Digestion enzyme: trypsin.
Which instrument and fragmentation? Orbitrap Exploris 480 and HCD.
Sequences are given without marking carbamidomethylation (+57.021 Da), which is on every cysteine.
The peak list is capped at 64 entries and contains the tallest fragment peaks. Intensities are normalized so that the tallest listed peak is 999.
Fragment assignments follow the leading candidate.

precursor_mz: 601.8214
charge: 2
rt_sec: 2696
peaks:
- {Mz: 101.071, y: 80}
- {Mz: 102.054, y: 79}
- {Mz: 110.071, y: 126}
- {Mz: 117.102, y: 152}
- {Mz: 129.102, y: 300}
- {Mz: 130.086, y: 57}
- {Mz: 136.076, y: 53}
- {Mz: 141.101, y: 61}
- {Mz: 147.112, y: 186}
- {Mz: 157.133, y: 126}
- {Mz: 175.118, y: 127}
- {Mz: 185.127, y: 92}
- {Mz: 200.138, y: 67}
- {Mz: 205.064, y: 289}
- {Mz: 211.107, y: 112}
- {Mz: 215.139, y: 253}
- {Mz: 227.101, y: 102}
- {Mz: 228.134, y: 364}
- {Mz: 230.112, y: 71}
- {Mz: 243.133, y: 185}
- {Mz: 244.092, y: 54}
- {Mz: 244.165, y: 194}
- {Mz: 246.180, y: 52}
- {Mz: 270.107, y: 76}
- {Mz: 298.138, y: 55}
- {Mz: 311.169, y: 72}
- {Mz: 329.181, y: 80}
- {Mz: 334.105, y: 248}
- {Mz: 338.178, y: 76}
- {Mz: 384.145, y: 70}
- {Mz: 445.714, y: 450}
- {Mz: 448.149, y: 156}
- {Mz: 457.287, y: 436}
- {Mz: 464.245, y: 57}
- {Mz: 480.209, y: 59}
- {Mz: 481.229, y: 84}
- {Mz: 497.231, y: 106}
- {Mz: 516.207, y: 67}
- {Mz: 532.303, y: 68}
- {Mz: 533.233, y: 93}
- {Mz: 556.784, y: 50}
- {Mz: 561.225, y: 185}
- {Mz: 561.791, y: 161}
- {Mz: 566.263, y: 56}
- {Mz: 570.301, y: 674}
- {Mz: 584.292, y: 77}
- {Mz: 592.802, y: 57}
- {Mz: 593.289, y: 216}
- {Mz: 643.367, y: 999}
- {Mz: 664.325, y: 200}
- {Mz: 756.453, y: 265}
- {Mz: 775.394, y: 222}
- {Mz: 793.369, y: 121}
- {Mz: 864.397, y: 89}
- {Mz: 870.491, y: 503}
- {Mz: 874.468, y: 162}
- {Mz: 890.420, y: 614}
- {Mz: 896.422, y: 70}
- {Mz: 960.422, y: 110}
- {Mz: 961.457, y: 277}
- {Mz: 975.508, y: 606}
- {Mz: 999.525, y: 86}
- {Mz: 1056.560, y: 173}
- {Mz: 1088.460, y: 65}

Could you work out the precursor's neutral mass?
First m/z − 1.00728, then × 2: 1201.628 Da.

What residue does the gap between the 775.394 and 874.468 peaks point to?
That is a gap of 99.074, so it matches valine (V) (residue mass 99.068).

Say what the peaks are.
Q immonium 101.071
y1-H2O 129.102
y1-NH3 130.086
y1 147.112
a2 200.138
b2-NH3 211.107
b2 228.134
b3-H2O 311.169
b3 329.181
y5 532.303
y7 775.394
y8 874.468
y9 975.508

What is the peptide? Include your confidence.
VQTVDQANSLK - secure, 99%
Likely also present: M[+15.9949]GENIWGRPK (2+, m/z 602.30): b2 205.064, y2 244.165, b3 334.105, b4 448.149, y4 457.287, y5 643.367, y6 756.453, y7 870.491, y9 1056.560